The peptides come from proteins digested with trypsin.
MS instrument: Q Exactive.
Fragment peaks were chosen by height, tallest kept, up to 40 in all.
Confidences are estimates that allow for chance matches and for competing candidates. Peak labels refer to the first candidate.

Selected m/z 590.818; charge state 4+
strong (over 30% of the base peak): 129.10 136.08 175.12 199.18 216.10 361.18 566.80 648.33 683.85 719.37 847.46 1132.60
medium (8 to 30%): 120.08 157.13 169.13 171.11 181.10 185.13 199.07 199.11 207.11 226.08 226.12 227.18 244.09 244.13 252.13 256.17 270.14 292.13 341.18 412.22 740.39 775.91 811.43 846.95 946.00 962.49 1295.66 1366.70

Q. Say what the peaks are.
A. 175.12 y1 +R, 361.18 y3 +GE, 181.10 y3(2+), 719.37 y6 +KTE, 847.46 y7 +K, 962.49 y8 +D, 1132.60 y10 +GL, 566.80 y10(2+), 1295.66 y11 +Y, 648.33 y11(2+), 1366.70 y12 +A, 683.85 y12(2+), 740.39 y13(2+) +I, 775.91 y14(2+) +A, 811.43 y15(2+) +A, 846.95 y16(2+) +A, 946.00 y18(2+) +PT, 227.18 b2 +II, 199.18 a2, 157.13 int AI-28, 171.11 int GL, 185.13 int AI, 199.11 int PT, 216.10 int NE-28, 226.08 int NE-18, 244.09 int NE, 244.13 int DK, 252.13 int PTA-18, 256.17 int AAI, 270.14 int PTA, 292.13 int AYG, 341.18 int PTAA, 412.22 int PTAAA, 136.08 Y immonium

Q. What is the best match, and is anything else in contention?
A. IINEPTAAAIAYGLDKKTEGER
Probability correct: 99%

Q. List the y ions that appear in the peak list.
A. y1, y3, y6, y7, y8, y10, y11, y12, y13, y14, y15, y16 and y18.

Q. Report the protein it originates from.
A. Heat shock protein 2 (AA0117_g5689, A0A4V1WRV9, Alternaria alternata), residues 170 to 191; it is shared, with other genes numbering 3.

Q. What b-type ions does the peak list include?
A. b2.